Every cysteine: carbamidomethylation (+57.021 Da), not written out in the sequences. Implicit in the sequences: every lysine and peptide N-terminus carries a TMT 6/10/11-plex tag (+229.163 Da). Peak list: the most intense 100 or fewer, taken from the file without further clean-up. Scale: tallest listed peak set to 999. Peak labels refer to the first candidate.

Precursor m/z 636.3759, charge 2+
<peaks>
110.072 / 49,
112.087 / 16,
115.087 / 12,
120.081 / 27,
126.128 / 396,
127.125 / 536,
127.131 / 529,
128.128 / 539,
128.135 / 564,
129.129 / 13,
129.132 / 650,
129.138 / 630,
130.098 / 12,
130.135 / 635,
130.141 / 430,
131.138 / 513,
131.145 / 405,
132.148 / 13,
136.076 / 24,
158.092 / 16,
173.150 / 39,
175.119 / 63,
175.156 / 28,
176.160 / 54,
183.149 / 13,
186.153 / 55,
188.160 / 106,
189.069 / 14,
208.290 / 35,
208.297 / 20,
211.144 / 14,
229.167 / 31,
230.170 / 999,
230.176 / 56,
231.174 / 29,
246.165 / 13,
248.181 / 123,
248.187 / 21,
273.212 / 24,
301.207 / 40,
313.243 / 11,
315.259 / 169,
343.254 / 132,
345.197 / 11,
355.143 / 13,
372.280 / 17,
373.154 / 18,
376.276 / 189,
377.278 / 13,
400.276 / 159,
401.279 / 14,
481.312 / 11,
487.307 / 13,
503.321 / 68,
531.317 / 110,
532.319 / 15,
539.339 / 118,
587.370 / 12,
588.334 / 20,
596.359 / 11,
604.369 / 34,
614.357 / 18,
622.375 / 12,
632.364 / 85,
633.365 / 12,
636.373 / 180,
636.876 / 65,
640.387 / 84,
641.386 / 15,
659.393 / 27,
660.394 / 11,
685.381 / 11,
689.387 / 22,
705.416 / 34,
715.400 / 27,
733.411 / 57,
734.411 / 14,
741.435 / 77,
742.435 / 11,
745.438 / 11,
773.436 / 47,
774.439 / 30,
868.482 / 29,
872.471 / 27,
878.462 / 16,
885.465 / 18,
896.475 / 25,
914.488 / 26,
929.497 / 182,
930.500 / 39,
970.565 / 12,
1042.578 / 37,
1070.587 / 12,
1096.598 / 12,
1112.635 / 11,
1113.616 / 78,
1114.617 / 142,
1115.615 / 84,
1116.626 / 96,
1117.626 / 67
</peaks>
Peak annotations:
ion	m/z
reporter ion	126.128
reporter ion	127.125
reporter ion	127.131
reporter ion	128.128
reporter ion	128.135
reporter ion	129.129
reporter ion	129.132
reporter ion	129.138
reporter ion	130.135
reporter ion	130.141
reporter ion	131.138
reporter ion	131.145
reporter ion+i	132.148
immonium Y	136.076
tag ion	230.170
tag ion+i	231.174
a1	315.259
b1	343.254
a2	372.280
y1	376.276
y1+i	377.278
b2	400.276
b2+i	401.279
a3	503.321
b3	531.317
b3+i	532.319
y2	539.339
a4	604.369
b4-H2O	614.357
y3-H2O	622.375
b4	632.364
b4+i	633.365
p²⁺	636.373
p²⁺+i	636.876
y3	640.387
y3+i	641.386
a5	705.416
b5-H2O	715.400
b5	733.411
b5+i	734.411
y4	741.435
y4+i	742.435
a6	868.482
y5	872.471
b6-H2O	878.462
b6	896.475
y6	929.497
y6+i	930.500
Peptide call: IGMTTYK (prob. 0.99)
Theoretical neutral mass: 1270.7361 Da
Precursor mass error: +0.9 ppm
Cleavages seen: 6 of 6
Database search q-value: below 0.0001
Taxon: Homo sapiens
Residues whose order the peaks leave open: none
Likely also present: AVSTANPLLR, charge 2, m/z 635.89; its peaks: y1 175.119, b3 487.307, b5 659.393, b6 773.436, y9 970.565

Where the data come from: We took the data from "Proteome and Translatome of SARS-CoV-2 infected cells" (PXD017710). The sample comes from Homo sapiens. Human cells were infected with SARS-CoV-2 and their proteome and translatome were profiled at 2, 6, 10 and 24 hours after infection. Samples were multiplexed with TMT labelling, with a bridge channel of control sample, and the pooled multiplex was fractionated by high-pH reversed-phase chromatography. Recorded for this sample: run type: fraction series; material: cells; fraction: 6. The digesting enzyme was trypsin. MS2 spectra: HCD, acquired on Q Exactive HF.